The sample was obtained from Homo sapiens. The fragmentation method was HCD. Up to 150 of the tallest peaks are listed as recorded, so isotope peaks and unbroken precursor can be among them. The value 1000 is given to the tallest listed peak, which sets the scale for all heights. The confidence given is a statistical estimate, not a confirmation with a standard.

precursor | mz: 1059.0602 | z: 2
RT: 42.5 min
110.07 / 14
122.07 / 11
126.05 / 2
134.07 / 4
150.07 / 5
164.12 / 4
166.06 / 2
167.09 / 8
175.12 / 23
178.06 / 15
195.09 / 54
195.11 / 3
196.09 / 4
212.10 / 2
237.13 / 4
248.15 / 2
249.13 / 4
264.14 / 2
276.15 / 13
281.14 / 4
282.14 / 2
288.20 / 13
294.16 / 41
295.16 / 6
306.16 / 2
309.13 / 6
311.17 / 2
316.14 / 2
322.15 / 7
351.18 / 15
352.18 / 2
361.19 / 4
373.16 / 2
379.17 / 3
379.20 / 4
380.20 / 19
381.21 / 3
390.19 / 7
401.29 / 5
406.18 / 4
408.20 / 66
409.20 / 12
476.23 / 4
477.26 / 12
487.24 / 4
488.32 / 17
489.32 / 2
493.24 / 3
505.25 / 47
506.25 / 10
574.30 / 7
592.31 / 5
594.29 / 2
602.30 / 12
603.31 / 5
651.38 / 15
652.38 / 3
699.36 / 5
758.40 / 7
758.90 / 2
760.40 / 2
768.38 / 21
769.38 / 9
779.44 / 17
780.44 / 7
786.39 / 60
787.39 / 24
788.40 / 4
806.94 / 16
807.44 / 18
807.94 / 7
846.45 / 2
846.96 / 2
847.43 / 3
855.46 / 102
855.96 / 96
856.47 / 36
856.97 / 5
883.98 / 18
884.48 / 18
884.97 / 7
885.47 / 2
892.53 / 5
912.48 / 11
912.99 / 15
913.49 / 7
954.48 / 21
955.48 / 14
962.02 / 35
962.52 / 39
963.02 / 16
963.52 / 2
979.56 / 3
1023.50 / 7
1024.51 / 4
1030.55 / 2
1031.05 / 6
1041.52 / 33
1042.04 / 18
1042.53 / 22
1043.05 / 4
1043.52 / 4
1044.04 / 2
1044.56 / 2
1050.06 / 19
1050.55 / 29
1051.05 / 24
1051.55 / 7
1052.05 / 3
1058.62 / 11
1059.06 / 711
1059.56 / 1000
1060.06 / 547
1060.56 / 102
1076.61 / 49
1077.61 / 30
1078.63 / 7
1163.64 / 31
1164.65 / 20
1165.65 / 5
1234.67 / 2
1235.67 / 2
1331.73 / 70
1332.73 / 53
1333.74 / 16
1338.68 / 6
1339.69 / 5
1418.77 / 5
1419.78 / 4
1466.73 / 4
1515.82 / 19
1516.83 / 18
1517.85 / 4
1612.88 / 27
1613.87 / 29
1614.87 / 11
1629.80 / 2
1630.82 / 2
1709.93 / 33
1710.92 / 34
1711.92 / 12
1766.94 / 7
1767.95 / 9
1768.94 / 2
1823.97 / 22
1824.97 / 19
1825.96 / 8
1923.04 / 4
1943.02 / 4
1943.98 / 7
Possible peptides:
- GHVGGPPPSPASPSIQYSILR, probability 99%
Modifications: none; Formula: C95H149N27O28; Calculated monoisotopic mass: 2116.1065 Da; Explained intensity: 96%; Bond coverage: 20 of 20; Order not fixed by the main ion series: none
Assigned peaks: 175.12 y_1 | 288.20 y_2 | 401.29 y_3 | 488.32 y_4 | 651.38 y_5 | 779.44 y_6 | 892.53 y_7 | 979.56 y_8 | 1076.61 y_9 | 1163.64 y_10 | 1234.67 y_11 | 1331.73 y_12 | 1418.77 y_13 | 1515.82 y_14 | 758.40 y_14^2 | 1612.88 y_15 | 806.94 y_15^2 | 1709.93 y_16 | 855.46 y_16^2 | 1766.94 y_17 | 883.98 y_17^2 | 1823.97 y_18 | 912.48 y_18^2 | 1923.04 y_19 | 962.02 y_19^2 | 1030.55 y_20^2 | 195.09 b_2 | 294.16 b_3 | 351.18 b_4 | 408.20 b_5 | 505.25 b_6 | 602.30 b_7 | 699.36 b_8 | 786.39 b_9 | 954.48 b_11 | 1041.52 b_12 | 1338.68 b_15 | 1466.73 b_16 | 1629.80 b_17 | 1943.02 b_20 | 846.45 y_16-H2O^2 | 276.15 b_3-H2O | 390.19 b_5-H2O | 487.24 b_6-H2O | 768.38 b_9-H2O | 1023.50 b_12-H2O | 167.09 a_2 | 380.20 a_5 | 477.26 a_6 | 1050.06 prec-H2O^2 | 1050.55 prec-NH3^2 | 1059.06 prec^2 | 195.11 int PP | 212.10 int GGP | 237.13 int HV | 264.14 int PPS-H2O | 282.14 int PPS | 311.17 int VGGP | 110.07 imm H | 196.09 b_2 iso1 | 295.16 b_3 iso1 | 352.18 b_4 iso1 | 381.21 a_5 iso1 | 409.20 b_5 iso1 | 489.32 y_4 iso1 | 506.25 b_6 iso1 | 603.31 b_7 iso1 | 652.38 y_5 iso1 | 758.90 y_14^2 iso1 | 769.38 b_9-H2O iso1 | 780.44 y_6 iso1 | 787.39 b_9 iso1 | 788.40 b_9 iso2 | 807.44 y_15^2 iso1 | 807.94 y_15^2 iso2 | 855.96 y_16^2 iso1 | 856.47 y_16^2 iso2 | 856.97 y_16^2 iso3 | 884.48 y_17^2 iso1 | 884.97 y_17^2 iso2 | 885.47 y_17^2 iso3 | 912.99 y_18^2 iso1 | 913.49 y_18^2 iso2 | 955.48 b_11 iso1 | 962.52 y_19^2 iso1 | 963.02 y_19^2 iso2 | 963.52 y_19^2 iso3 | 1024.51 b_12-H2O iso1 | 1042.53 b_12 iso1 | 1043.52 b_12 iso2 | 1051.05 prec-NH3^2 iso1 | 1051.55 prec-NH3^2 iso2 | 1052.05 prec-NH3^2 iso3 | 1059.56 prec^2 iso1 | 1060.06 prec^2 iso2 | 1060.56 prec^2 iso3 | 1077.61 y_9 iso1 | 1164.65 y_10 iso1 | 1165.65 y_10 iso2 | 1235.67 y_11 iso1 | 1332.73 y_12 iso1 | 1333.74 y_12 iso2 | 1339.69 b_15 iso1 | 1419.78 y_13 iso1 | 1516.83 y_14 iso1 | 1613.87 y_15 iso1 | 1614.87 y_15 iso2 | 1710.92 y_16 iso1 | 1711.92 y_16 iso2 | 1767.95 y_17 iso1 | 1768.94 y_17 iso2 | 1824.97 y_18 iso1